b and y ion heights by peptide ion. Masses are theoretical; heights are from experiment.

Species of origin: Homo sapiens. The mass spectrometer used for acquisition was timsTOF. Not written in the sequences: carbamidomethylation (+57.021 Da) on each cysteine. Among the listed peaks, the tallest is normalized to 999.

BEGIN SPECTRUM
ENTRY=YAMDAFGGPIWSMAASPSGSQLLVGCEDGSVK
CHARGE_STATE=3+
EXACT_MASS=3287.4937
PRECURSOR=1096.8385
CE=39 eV
1. '552.212': 284 b5
2. '634.304': 500 y6
3. '652.829': 375 y12^2+
4. '699.281': 333 b6
5. '756.302': 714 b7
6. '816.898': 756 y16^2+
7. '851.356': 347 y8
8. '860.415': 548 y17^2+
9. '950.425': 271 y9
10. '1023.460': 597 b10
11. '1040.488': 999 y21^2+
12. '1063.509': 215 y10
13. '1267.107': 333 y25^2+
14. '1295.617': 416 y26^2+
15. '1296.572': 534 b12
16. '1304.651': 416 y12
END SPECTRUM

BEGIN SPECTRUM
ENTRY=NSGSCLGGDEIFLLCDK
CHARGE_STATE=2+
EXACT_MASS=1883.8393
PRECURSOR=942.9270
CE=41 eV
1. '262.140': 661 y2
2. '346.136': 668 b4
3. '422.170': 865 y3
4. '506.166': 338 b5
5. '535.254': 528 y4
6. '619.250': 310 b6
7. '648.339': 302 y5
8. '676.272': 352 b7
9. '733.293': 176 b8
10. '795.407': 999 y6
11. '848.320': 528 b9
12. '908.491': 514 y7
13. '977.363': 760 b10
14. '1037.534': 317 y8
15. '1090.447': 204 b11
16. '1152.561': 373 y9
17. '1209.582': 310 y10
18. '1237.515': 422 b12
19. '1266.604': 894 y11
20. '1350.599': 528 b13
21. '1379.688': 260 y12
22. '1463.683': 422 b14
23. '1539.718': 295 y13
END SPECTRUM

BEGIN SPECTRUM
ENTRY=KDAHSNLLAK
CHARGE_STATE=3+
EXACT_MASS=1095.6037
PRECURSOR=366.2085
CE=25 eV
1. '218.150': 708 y2
2. '315.166': 310 b3
3. '327.154': 587 b6^2+
4. '331.234': 675 y3
5. '383.696': 481 b7^2+
6. '391.730': 643 y7^2+
7. '427.248': 453 y8^2+
8. '440.238': 407 b8^2+
9. '444.318': 559 y4
10. '452.225': 259 b4
11. '484.762': 504 y9^2+
12. '539.257': 389 b5
13. '558.361': 490 y5
14. '645.393': 389 y6
15. '653.300': 398 b6
16. '766.384': 999 b7
17. '782.452': 194 y7
END SPECTRUM

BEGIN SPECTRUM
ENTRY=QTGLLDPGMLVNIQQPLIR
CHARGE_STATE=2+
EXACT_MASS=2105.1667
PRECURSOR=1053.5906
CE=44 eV
1. '498.340': 478 y4
2. '513.303': 999 b5
3. '626.398': 392 y5
4. '628.330': 835 b6
5. '754.457': 357 y6
6. '867.541': 528 y7
7. '1125.597': 614 b11
8. '1478.851': 243 y13
END SPECTRUM

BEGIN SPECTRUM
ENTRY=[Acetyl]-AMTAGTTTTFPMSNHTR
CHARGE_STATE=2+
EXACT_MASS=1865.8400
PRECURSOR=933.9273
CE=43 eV
1. '245.095': 556 b2
2. '276.167': 999 y2
3. '346.143': 341 b3
4. '417.180': 719 b4
5. '474.202': 770 b5
6. '527.268': 392 y4
7. '575.249': 658 b6
8. '614.300': 724 y5
9. '676.297': 347 b7
10. '745.341': 280 y6
11. '842.394': 866 y7
12. '878.392': 326 b9
13. '989.462': 403 y8
14. '1090.510': 270 y9
15. '1191.557': 229 y10
16. '1292.605': 168 y11
17. '1450.674': 178 y13
END SPECTRUM

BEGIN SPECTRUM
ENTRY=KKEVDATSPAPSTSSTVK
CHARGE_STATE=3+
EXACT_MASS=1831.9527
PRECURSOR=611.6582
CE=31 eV
1. '257.197': 99 b2
2. '355.190': 75 y7^2+
3. '386.714': 209 b7^2+
4. '403.716': 364 y8^2+
5. '430.230': 216 b8^2+
6. '434.261': 73 y4
7. '478.756': 174 b9^2+
8. '485.308': 128 b4
9. '487.761': 172 y10^2+
10. '514.275': 107 b10^2+
11. '521.293': 82 y5
12. '531.277': 203 y11^2+
13. '600.335': 106 b5
14. '622.341': 145 y6
15. '671.372': 192 b6
16. '709.373': 424 y7
17. '772.420': 214 b7
18. '788.889': 100 y16^2+
19. '806.425': 999 y8
20. '852.936': 83 y17^2+
21. '859.452': 242 b8
22. '877.463': 335 y9
23. '956.505': 220 b9
24. '974.515': 213 y10
25. '1027.542': 218 b10
26. '1061.547': 53 y11
27. '1162.595': 75 y12
28. '1399.706': 65 b14
END SPECTRUM

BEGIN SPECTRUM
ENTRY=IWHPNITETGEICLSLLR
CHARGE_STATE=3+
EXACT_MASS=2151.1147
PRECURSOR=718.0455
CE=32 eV
1. '288.203': 124 y2
2. '381.221': 206 y6^2+
3. '401.287': 271 y3
4. '437.230': 130 b3
5. '437.763': 282 y7^2+
6. '488.319': 124 y4
7. '530.795': 328 y9^2+
8. '546.777': 408 b9^2+
9. '575.288': 195 b10^2+
10. '601.403': 292 y5
11. '648.325': 90 b5
12. '696.351': 158 b12^2+
13. '696.364': 147 y12^2+
14. '761.409': 63 b6
15. '761.434': 999 y6
16. '858.453': 210 y15^2+
17. '862.457': 124 b7
18. '874.518': 166 y7
19. '926.983': 206 y16^2+
20. '989.509': 84 b17^2+
21. '991.500': 133 b8
22. '1003.560': 84 y8
23. '1060.582': 189 y9
24. '1092.547': 158 b9
25. '1149.569': 80 b10
26. '1161.630': 122 y10
27. '1278.611': 124 b11
28. '1290.672': 109 y11
29. '1391.695': 92 b12
END SPECTRUM

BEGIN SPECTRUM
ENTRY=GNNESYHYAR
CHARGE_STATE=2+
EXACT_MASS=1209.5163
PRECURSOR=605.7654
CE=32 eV
1. '409.219': 190 y3
2. '415.157': 528 b4
3. '546.278': 837 y4
4. '709.342': 409 y5
5. '796.374': 999 y6
6. '802.311': 262 b7
7. '925.416': 185 y7
8. '965.375': 390 b8
9. '1039.459': 243 y8
END SPECTRUM

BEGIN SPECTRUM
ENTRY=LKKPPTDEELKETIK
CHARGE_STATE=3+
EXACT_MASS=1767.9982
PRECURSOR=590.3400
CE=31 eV
1. '242.186': 217 b2
2. '260.197': 54 y2
3. '361.245': 63 y3
4. '366.237': 121 y6^2+
5. '370.281': 120 b3
6. '430.758': 116 y7^2+
7. '467.334': 96 b4
8. '490.287': 57 y4
9. '495.279': 96 y8^2+
10. '552.793': 170 y9^2+
11. '618.382': 150 y5
12. '640.366': 111 b11^2+
13. '651.843': 240 y11^2+
14. '700.369': 999 y12^2+
15. '704.888': 132 b12^2+
16. '731.466': 53 y6
17. '755.412': 76 b13^2+
18. '764.417': 170 y13^2+
19. '811.954': 49 b14^2+
20. '828.464': 51 y14^2+
21. '860.509': 51 y7
22. '909.504': 123 b8
23. '989.551': 134 y8
24. '1038.547': 73 b9
25. '1104.578': 44 y9
26. '1151.631': 54 b10
27. '1205.626': 55 y10
28. '1302.679': 40 y11
29. '1399.731': 81 y12
END SPECTRUM

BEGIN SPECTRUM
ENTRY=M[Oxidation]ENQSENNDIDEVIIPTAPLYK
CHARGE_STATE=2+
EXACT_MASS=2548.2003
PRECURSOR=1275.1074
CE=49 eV
1. '423.260': 652 y3
2. '520.313': 478 y4
3. '591.350': 686 y5
4. '735.261': 652 b6
5. '789.451': 599 y7
6. '849.304': 382 b7
7. '902.535': 999 y8
8. '963.347': 539 b8
9. '1191.458': 739 b10
10. '1243.730': 304 y11
11. '1306.485': 200 b11
12. '1647.680': 391 b14
END SPECTRUM